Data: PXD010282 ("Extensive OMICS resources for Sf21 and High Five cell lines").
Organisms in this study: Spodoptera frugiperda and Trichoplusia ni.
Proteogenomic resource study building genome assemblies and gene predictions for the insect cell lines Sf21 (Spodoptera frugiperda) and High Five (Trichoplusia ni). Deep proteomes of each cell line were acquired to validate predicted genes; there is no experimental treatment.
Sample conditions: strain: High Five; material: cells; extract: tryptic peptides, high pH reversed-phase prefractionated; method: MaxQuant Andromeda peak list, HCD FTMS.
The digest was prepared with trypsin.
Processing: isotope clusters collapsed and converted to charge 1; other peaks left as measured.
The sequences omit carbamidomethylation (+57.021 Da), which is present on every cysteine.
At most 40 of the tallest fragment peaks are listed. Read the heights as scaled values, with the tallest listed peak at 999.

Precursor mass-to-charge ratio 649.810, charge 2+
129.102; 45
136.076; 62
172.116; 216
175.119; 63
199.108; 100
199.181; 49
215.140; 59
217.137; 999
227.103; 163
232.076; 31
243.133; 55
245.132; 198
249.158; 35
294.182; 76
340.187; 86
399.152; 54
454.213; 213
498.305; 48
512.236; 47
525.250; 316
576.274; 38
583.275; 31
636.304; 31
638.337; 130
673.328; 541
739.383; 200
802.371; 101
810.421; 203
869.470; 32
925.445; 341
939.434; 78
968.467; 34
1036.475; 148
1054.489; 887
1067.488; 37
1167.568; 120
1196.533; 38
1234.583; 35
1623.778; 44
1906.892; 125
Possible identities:
1. MIEDATLACFK | 0.50
2. MIEDATIACFK | 0.50
The sequence fits with Ile and with Leu.
Measured neutral mass: 1297.605 Da
Labelled peaks (top candidate):
  217.14 a2
  1054.49 y9
  925.45 y8
  525.25 y4
  454.21 y3
  810.42 y7
  739.38 y6
  245.13 b2
  1036.48 y9-H2O
  638.34 y5
  1167.57 y10
  294.18 y2
  215.14 internal TL
  243.13 internal IE
  129.10 y1-H2O
  232.08 internal AC